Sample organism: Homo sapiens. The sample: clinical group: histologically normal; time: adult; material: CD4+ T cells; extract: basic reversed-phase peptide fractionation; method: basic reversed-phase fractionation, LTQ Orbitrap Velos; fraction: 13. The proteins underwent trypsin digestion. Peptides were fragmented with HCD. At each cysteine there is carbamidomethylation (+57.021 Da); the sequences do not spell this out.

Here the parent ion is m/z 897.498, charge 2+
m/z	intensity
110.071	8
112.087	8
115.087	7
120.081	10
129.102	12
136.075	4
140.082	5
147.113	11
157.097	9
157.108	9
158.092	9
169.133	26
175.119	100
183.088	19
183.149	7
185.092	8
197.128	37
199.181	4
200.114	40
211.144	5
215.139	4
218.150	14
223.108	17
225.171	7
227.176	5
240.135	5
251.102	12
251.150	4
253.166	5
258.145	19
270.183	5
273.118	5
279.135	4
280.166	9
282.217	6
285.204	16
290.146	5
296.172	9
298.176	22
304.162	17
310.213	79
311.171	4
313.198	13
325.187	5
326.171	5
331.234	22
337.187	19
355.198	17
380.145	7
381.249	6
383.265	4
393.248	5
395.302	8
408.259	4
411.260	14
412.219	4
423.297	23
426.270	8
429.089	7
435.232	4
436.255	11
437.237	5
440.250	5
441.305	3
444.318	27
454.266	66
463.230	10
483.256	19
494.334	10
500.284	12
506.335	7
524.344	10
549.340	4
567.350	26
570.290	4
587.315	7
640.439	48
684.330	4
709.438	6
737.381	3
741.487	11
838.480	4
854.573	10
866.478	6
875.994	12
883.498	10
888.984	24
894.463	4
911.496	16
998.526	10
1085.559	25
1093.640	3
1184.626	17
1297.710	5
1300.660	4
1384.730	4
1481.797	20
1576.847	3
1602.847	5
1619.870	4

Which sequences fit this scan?
(carb)-RIPSIVSSPLNSPLDR (confident)

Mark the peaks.
175.119 = y1, 290.146 = y2, 500.284 = y4, 587.315 = y5, 911.496 = y8, 998.526 = y9, 1085.559 = y10, 1184.626 = y11, 1297.710 = y12, 1481.797 = y14, 200.114 = b1, 313.198 = b2, 709.438 = b6, 883.498 = b8, 1093.640 = b10, 1619.870 = b15, 157.108 = y1-H2O, 158.092 = y1-NH3, 273.118 = y2-NH3, 483.256 = y4-NH3, 570.290 = y5-NH3, 684.330 = y6-NH3, 894.463 = y8-NH3, 296.172 = b2-NH3, 866.478 = b8-NH3, 1602.847 = b15-NH3, 285.204 = a2, 888.984 = precursor-NH3++, 280.166 = int IPS-H2O, 298.176 = int IPS, 325.187 = int PLN, 326.171 = int PLD, 411.260 = int IPSI, 412.219 = int SPLN, 112.087 = imm R-NH3

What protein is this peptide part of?
Nuclear pore complex protein Nup153 (NUP153, P49790), residues 327 to 342.

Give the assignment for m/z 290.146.
The ion y2 accounts for m/z 290.146: the last 2 residues (DR), charge 1+.

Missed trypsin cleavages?
1, on the C-terminal side of R1.